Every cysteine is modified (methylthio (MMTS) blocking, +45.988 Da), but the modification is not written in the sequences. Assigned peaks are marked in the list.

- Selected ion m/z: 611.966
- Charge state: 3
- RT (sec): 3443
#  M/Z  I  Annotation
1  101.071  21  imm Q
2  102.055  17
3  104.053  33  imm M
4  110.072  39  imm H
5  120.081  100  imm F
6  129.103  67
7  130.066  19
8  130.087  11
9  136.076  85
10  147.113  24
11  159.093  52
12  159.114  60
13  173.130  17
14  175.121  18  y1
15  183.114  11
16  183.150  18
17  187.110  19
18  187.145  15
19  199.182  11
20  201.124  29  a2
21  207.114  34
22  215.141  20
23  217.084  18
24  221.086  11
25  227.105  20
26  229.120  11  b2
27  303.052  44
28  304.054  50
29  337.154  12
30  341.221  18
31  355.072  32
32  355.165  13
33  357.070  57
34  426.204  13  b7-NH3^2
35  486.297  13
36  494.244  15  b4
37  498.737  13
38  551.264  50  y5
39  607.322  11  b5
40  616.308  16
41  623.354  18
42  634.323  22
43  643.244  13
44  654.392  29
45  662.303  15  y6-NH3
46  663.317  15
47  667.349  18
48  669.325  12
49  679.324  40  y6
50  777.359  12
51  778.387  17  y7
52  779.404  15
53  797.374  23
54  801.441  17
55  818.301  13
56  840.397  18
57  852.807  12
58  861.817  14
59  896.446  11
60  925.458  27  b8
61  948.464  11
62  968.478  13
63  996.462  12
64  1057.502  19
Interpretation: DLQHINFGMVQGMSTR
Posterior probability: 0.99
Alternatives: nothing close
Modifications: none; Bonds covered: 8 of 15; Measured neutral mass: 1832.876 Da; Order taken from the database: D1-L2, Q3-H4, N6-G8, G12-T15

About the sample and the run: The sample was sourced from Saccharomyces cerevisiae. Percoll-gradient purified mitochondria from YPGlyA-grown cells, guanidine lysis, acetone precipitation, tryptic digestion; Evosep One with Orbitrap Exploris 480, DDA positive mode; searches include phosphoadenosine (HKSTY) and phosphorylation variable modifications. Conditions of this sample: material: mitochondria; method: Orbitrap Exploris 480, DDA positive mode. The digesting enzyme was trypsin.